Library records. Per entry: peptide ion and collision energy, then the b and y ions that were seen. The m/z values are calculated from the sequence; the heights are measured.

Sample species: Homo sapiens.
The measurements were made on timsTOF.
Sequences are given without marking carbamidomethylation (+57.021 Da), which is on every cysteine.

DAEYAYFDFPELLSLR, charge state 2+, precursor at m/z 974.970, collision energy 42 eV
[316.114, 318] "b3+"
[375.235, 430] "y3+"
[479.177, 999] "b4+"
[488.319, 385] "y4+"
[550.214, 843] "b5+"
[601.403, 273] "y5+"
[713.278, 363] "b6+"
[730.446, 240] "y6+"
[827.499, 352] "y7+"
[860.346, 737] "b7+"
[974.567, 240] "y8+"
[975.373, 273] "b8+"
[1089.594, 301] "y9+"
[1122.442, 173] "b9+"
[1236.662, 273] "y10+"
[1399.726, 486] "y11+"
[1470.763, 335] "y12+"

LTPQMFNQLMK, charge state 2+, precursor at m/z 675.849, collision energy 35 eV
[278.153, 978] "y2+"
[391.237, 704] "y3+"
[519.296, 733] "y4+"
[571.291, 633] "b5+"
[633.339, 539] "y5+"
[718.359, 208] "b6+"
[780.407, 999] "y6+"
[911.448, 395] "y7+"
[960.461, 395] "b8+"
[1039.506, 841] "y8+"
[1073.545, 446] "b9+"
[1136.559, 704] "y9+"
[1204.585, 280] "b10+"

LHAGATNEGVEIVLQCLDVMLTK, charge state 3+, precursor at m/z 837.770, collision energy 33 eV
[248.160, 576] "y2+"
[361.245, 445] "y3+"
[450.246, 591] "b5+"
[475.738, 656] "b10++"
[490.251, 860] "y8++"
[492.285, 532] "y4+"
[540.259, 759] "b11++"
[554.280, 299] "y9++"
[591.353, 627] "y5+"
[596.801, 875] "b12++"
[610.823, 824] "y10++"
[646.336, 649] "b13++"
[660.357, 999] "y11++"
[702.878, 853] "b14++"
[706.380, 875] "y6+"
[766.907, 561] "b15++"
[781.420, 408] "y13++"
[794.379, 591] "b8+"
[819.464, 335] "y7+"
[846.922, 591] "b16++"
[851.401, 394] "b9+"
[903.464, 620] "b17++"
[950.469, 722] "b10+"
[960.978, 532] "b18++"
[979.495, 270] "y8+"
[981.008, 642] "y17++"
[1010.512, 853] "b19++"
[1076.032, 831] "b20++"
[1079.512, 474] "b11+"
[1107.554, 744] "y9+"
[1131.079, 416] "y21++"
[1183.098, 729] "b22++"
[1192.596, 335] "b12+"
[1220.638, 365] "y10+"
[1291.664, 554] "b13+"
[1319.706, 372] "y11+"
[1404.748, 190] "b14+"
[1432.790, 452] "y12+"

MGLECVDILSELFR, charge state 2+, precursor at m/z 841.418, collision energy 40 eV
[302.153, 467] "b3+"
[322.187, 293] "y2+"
[431.196, 174] "b4+"
[435.271, 860] "y3+"
[564.314, 447] "y4+"
[591.227, 557] "b5+"
[651.346, 999] "y5+"
[690.295, 184] "b6+"
[764.430, 577] "y6+"
[805.322, 408] "b7+"
[877.514, 253] "y7+"
[918.406, 691] "b8+"
[992.541, 313] "y8+"
[1031.490, 159] "b9+"
[1091.609, 467] "y9+"
[1247.565, 353] "b11+"
[1251.640, 278] "y10+"
[1380.683, 124] "y11+"

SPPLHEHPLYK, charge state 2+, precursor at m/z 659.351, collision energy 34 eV
[282.145, 431] "b3+"
[310.176, 456] "y2+"
[395.229, 487] "b4+"
[423.260, 327] "y3+"
[520.313, 839] "y4+"
[532.288, 431] "b5+"
[657.372, 233] "y5+"
[661.330, 999] "b6+"
[786.414, 353] "y6+"
[798.389, 500] "b7+"
[923.473, 177] "y7+"
[1008.526, 331] "b9+"
[1036.557, 207] "y8+"
[1133.610, 491] "y9+"
[1171.589, 280] "b10+"

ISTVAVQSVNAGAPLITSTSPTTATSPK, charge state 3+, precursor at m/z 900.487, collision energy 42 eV
[331.198, 523] "y3+"
[401.719, 834] "y8++"
[432.245, 357] "y4+"
[472.277, 445] "b5+"
[571.345, 388] "b6+"
[604.330, 212] "y6+"
[699.404, 533] "b7+"
[702.883, 575] "y14++"
[705.378, 290] "y7+"
[751.409, 440] "y15++"
[786.436, 166] "b8+"
[802.430, 999] "y8+"
[885.504, 171] "b9+"
[889.463, 300] "y9+"
[990.510, 290] "y10+"
[999.547, 171] "b10+"
[1070.584, 212] "b11+"
[1077.542, 719] "y11+"
[1178.590, 249] "y12+"
[1198.643, 357] "b13+"
[1199.645, 228] "y25++"
[1291.674, 212] "y13+"
[1293.685, 218] "y27++"
[1501.811, 192] "y15+"
[1629.869, 176] "y17+"

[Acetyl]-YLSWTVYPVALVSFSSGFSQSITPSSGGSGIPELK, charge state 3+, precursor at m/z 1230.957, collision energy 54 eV
[656.398, 999] "y6+"
[955.456, 375] "b7+"
[1235.129, 937] "y25++"

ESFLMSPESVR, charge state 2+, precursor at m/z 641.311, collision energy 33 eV
[477.234, 500] "b4+"
[490.262, 542] "y4+"
[587.315, 679] "y5+"
[674.347, 999] "y6+"
[805.387, 308] "y7+"
[918.471, 259] "y8+"

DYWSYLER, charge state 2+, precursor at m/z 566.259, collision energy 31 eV
[304.162, 93] "y2+"
[417.246, 128] "y3+"
[465.177, 226] "b3+"
[552.209, 199] "b4+"
[580.309, 311] "y4+"
[667.341, 999] "y5+"
[853.420, 832] "y6+"
[1016.484, 255] "y7+"

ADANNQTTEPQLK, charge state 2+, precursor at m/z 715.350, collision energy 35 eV
[260.197, 106] "y2+"
[372.151, 386] "b4+"
[388.255, 171] "y3+"
[485.308, 816] "y4+"
[486.194, 305] "b5+"
[614.253, 406] "b6+"
[614.351, 491] "y5+"
[715.301, 215] "b7+"
[715.398, 999] "y6+"
[816.348, 296] "b8+"
[816.446, 719] "y7+"
[944.505, 158] "y8+"
[945.391, 374] "b9+"
[1058.548, 280] "y9+"
[1170.502, 268] "b11+"
[1172.591, 175] "y10+"
[1243.628, 158] "y11+"

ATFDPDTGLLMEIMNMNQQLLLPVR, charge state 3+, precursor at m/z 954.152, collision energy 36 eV
[274.187, 379] "y2+"
[371.240, 581] "y3+"
[435.187, 411] "b4+"
[484.324, 999] "y4+"
[597.408, 411] "y5+"
[710.492, 875] "y6+"
[748.315, 235] "b7+"
[838.551, 503] "y7+"
[966.609, 300] "y8+"
[972.017, 333] "y16++"
[1031.504, 372] "b10+"
[1162.545, 287] "b11+"
[1291.588, 365] "b12+"
[1325.736, 372] "y11+"

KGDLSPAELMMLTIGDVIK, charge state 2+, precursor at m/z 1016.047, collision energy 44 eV
[301.151, 999] "b3+"
[414.235, 475] "b4+"
[474.292, 992] "y4+"
[501.267, 354] "b5+"
[531.314, 666] "y5+"
[858.529, 439] "y8+"
[1173.564, 694] "b11+"
[1387.696, 326] "b13+"